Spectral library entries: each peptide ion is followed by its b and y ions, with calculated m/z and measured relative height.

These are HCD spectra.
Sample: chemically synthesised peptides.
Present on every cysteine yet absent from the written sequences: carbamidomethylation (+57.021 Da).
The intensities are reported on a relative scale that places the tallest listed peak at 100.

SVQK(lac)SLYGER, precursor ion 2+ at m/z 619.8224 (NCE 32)
175.119 100 y1
187.108 30 b2
304.162 14 y2
315.166 29 b3
361.183 18 y3
468.245 8 b8²⁺
515.282 3 b4
524.246 41 y4
602.314 63 b5
637.330 30 y5
724.362 64 y6
924.479 34 y7
1052.537 42 y8
1064.526 1 b9

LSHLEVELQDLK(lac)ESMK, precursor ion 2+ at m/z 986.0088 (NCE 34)
147.113 27 y1
201.123 44 b2
278.153 14 y2
338.182 100 b3
365.185 45 y3
451.266 46 b4
580.309 56 b5
679.377 29 b6

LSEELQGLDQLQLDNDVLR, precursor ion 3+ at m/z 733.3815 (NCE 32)
175.119 70 y1
201.123 26 b2
288.203 27 y2
330.166 18 b3
387.271 15 y3
422.730 5 y7²⁺
459.209 34 b4
502.298 21 y4
543.301 1 y9²⁺
572.293 7 b5
616.341 48 y5
700.351 5 b6
731.368 92 y6
757.373 30 b7
813.926 6 y14²⁺
844.452 100 y7
972.511 86 y8
985.484 7 b9
1085.595 17 y9
1113.542 25 b10
1354.685 2 b12

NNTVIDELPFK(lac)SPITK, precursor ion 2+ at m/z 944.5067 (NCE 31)
147.113 1 y1
229.093 52 b2
248.160 14 y2
330.141 24 b3
361.245 2 y3
429.209 7 b4
458.297 54 y4
545.329 26 y5
657.320 1 b6
672.346 2 b11²⁺
745.445 10 y6
871.454 3 b15²⁺
989.567 100 y8
1102.651 30 y9
1143.568 12 b10
1231.693 7 y10
1346.720 13 y11
1459.804 27 y12
1558.873 6 y13

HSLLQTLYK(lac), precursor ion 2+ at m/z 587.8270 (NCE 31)
110.071 26 imm H
219.134 100 y1
225.098 14 b2
290.166 7 b5²⁺
338.182 16 b3
340.690 5 b6²⁺
382.197 89 y2
419.239 1 y6²⁺
451.266 13 b4
495.281 9 y3
579.325 21 b5
596.329 2 y4
680.373 21 b6
793.457 15 b7
950.556 1 y7
956.520 10 b8

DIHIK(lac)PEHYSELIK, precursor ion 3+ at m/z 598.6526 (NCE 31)
147.113 100 y1
183.592 1 b3²⁺
187.144 6 y3²⁺
229.118 16 b2
240.134 4 b4²⁺
260.197 21 y2
340.192 5 b5²⁺
366.177 63 b3
373.281 1 y3
376.713 1 y6²⁺
445.243 19 y7²⁺
479.261 19 b4
521.769 9 b8²⁺
558.290 25 y9²⁺
589.356 37 y5
603.301 7 b9²⁺
646.817 5 b10²⁺
658.348 31 y10²⁺
679.377 14 b5
711.338 58 b11²⁺
714.890 14 y11²⁺
752.419 22 y6
767.880 12 b12²⁺
783.420 15 y12²⁺
889.478 5 y7
905.473 9 b7
1042.532 3 b8
1115.573 40 y9
1315.689 3 y10
1421.670 1 b11
1428.773 2 y11

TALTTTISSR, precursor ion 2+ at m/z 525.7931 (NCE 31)
173.092 93 b2
175.119 11 y1
262.151 4 y2
282.161 1 y5²⁺
286.176 23 b3
332.685 1 y6²⁺
349.183 18 y3
383.209 1 y7²⁺
387.224 7 b4
439.751 1 y8²⁺
462.267 20 y4
475.269 1 y9²⁺
488.271 1 b5
563.315 38 y5
589.319 1 b6
664.362 70 y6
702.403 1 b7
765.410 100 y7
789.435 1 b8
878.494 55 y8
949.531 3 y9

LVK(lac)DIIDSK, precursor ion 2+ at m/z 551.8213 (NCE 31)
147.113 100 y1
213.160 19 b2
234.145 35 y2
349.172 7 y3
413.276 5 b3
445.745 2 y7²⁺
462.256 9 y4
495.279 12 y8²⁺
528.303 8 b4
575.340 7 y5
641.387 2 b5
690.367 13 y6
890.483 45 y7
989.551 13 y8

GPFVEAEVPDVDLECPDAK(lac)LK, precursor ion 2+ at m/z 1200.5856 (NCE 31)
147.113 11 y1
155.081 44 b2
260.197 7 y2
302.150 40 b3
401.218 31 b4
460.313 4 y3
530.261 34 b5
531.350 22 y4
601.298 53 b6
630.811 7 y10²⁺
730.341 100 b7
743.430 53 y6
829.409 82 b8
926.462 7 b9
1070.991 5 b19²⁺
1140.557 10 b11
1172.075 3 y20²⁺
1255.584 8 b12
1359.682 3 y11

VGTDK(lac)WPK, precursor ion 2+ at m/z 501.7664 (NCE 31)
147.113 56 y1
157.097 50 b2
244.166 84 y2
258.145 28 b3
315.684 2 y4²⁺
373.172 14 b4
380.187 42 b6²⁺
423.721 4 y6²⁺
430.245 14 y3
452.232 12 y7²⁺
630.361 7 y4
745.388 16 y5
759.367 10 b6
846.436 46 y6
856.420 3 b7
903.457 100 y7